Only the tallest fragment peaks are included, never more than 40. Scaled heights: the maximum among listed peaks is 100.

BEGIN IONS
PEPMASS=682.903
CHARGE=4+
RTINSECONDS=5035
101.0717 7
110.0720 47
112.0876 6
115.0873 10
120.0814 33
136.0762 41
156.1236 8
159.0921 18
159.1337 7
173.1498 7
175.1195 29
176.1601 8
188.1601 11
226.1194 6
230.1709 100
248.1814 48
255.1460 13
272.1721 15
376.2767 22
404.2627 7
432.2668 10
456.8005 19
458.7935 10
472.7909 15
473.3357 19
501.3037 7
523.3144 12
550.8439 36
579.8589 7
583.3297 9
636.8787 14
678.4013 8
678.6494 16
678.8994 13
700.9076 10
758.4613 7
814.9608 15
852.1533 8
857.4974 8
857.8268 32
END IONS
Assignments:
230.1709  whole tag
110.0720  immonium H
136.0762  immonium Y
550.8439  y7 2+
175.1195  y1
159.0921  immonium W
678.6494  prec-NH3 4+
472.7909  b4 2+
272.1721  y2
814.9608  b10 2+
636.8787  b7 2+
678.8994  prec-NH3 4+ M+1
255.1460  y2-NH3
523.3144  b5 2+
700.9076  b8 2+
678.4013  prec-H2O 4+
101.0717  immonium Q
404.2627  b3 2+
579.8589  b6 2+
112.0876  immonium R-NH3
Leading candidate: (tmt)-GYK(tmt)HTLNQIDSVK(tmt)VWPR
Match probability: 99%
PTMs: a TMT 6/10/11-plex tag on the N-terminus, a TMT 6/10/11-plex tag on K3 and a TMT 6/10/11-plex tag on K13 | Formula: C117[13C]12H205N30[15N]3O31 | Bond coverage: 9 of 16 | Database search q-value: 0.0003 | From protein: Alpha-2-HS-glycoprotein (AHSG, P12763) | Species: Bos taurus | Neutral mass: 2727.583 Da

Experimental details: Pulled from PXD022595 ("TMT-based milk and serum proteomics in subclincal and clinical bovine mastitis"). Source species: Bos taurus. Recorded for this sample: material: serum. Peptides were generated by digestion with trypsin. Measured on Q Exactive.